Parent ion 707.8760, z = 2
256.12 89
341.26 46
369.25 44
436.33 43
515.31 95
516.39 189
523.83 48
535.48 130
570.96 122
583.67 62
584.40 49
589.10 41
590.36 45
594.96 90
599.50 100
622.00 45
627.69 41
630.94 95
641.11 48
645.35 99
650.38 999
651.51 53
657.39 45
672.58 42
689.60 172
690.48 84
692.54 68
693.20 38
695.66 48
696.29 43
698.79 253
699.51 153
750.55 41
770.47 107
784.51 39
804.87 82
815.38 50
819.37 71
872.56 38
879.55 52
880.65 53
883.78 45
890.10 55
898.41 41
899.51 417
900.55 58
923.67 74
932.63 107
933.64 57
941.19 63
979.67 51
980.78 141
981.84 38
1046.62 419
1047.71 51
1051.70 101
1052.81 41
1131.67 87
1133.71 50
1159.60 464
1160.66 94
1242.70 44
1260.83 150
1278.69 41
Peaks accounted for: 256.12: y2 +TK[Label:13C(6)15N(2)]; 369.25: y3 +I; 516.39: y4 +F; 645.35: y5 +E; 872.56: y7 +NI; 1133.71: y9 +NF; 650.38: y10²⁺ +R[Label:13C(6)15N(4)]; 657.39: b5; 770.47: b6 +I; 899.51: b7 +E; 1046.62: b8 +F; 1159.60: b9 +I; 1260.83: b10 +T; 630.94: b10²⁺; 1242.70: b10-H2O; 515.31: a4; 1131.67: a9; 698.79: prec-H2O²⁺; 900.55: b7 M+1; 1047.71: b8 M+1; 1160.66: b9 M+1
Call: DR[Label:13C(6)15N(4)]NFNIEFITK[Label:13C(6)15N(2)]
Conf.: confident
Not ruled out: nothing close
Modified residues: a heavy SILAC label on R2 and a heavy SILAC label on K11 | Error: +0.2 ppm | Intensity explained: 58% | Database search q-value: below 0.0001 | From protein: DNA-directed RNA polymerase subunit epsilon (rpoY, Q931U1) | Protein positions: 40-50 | Protein's organism: Staphylococcus aureus | Precursor neutral mass: 1413.737 Da | Order not shown by the fragments: N3-F4

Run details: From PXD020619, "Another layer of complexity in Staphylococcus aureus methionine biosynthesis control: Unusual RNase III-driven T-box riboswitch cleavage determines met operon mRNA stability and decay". The sample under study is from Staphylococcus aureus subsp. aureus str. Newman. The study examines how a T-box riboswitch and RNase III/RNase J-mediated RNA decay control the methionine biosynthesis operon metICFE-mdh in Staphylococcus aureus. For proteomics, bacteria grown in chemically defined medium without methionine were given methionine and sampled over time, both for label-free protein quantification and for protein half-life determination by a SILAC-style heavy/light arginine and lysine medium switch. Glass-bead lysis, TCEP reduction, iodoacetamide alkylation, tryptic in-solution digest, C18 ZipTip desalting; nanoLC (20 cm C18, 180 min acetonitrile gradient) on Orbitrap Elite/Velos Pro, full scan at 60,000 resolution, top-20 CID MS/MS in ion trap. The sample was digested using trypsin. Tandem mass spectra were obtained by CID. MS2 resolution: low (0.5 m/z tolerance).